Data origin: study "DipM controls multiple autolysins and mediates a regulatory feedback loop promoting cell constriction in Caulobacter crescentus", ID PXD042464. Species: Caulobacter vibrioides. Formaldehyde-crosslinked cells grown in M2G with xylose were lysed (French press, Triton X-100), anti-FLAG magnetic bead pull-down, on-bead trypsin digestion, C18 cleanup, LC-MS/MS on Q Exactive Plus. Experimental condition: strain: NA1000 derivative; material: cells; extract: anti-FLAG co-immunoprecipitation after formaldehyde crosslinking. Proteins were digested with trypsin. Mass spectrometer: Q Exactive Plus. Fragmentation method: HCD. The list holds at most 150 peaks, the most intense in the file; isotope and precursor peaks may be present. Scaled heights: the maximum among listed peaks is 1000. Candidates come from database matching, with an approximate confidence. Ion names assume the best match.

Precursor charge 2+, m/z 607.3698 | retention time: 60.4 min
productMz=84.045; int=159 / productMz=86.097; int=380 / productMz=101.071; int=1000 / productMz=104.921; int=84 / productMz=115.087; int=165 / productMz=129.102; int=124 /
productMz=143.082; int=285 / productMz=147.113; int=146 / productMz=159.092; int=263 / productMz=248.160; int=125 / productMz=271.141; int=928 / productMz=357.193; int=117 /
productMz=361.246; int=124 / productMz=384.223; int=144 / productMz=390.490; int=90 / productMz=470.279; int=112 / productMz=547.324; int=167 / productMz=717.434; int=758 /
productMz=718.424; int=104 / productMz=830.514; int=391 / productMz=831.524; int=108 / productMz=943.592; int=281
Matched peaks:
  84.045 imm. Q-NH3
  86.097 imm. L/I
  101.071 imm. Q
  115.087 a2
  129.102 y1-H2O
  143.082 b2
  147.113 y1
  159.092 imm. W
  248.160 y2
  271.141 b3
  357.193 internal GIW
  361.246 y3
  384.223 b4
  470.279 internal IGIW
  547.324 y4
  717.434 y6
  830.514 y7
  831.524 y7 isotope
  943.592 y8
Assignment: AAQLIGIWLTK [0.99]
Molecular formula: C58H96N14O14; Theoretical neutral mass: 1212.7230 Da; Precursor mass error: +1.6 ppm; Bond coverage: 8 of 10; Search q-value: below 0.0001; Taxon: Caulobacter vibrioides; Neutral mass: 1212.725 Da; Order not fixed by the main ion series: G6-I7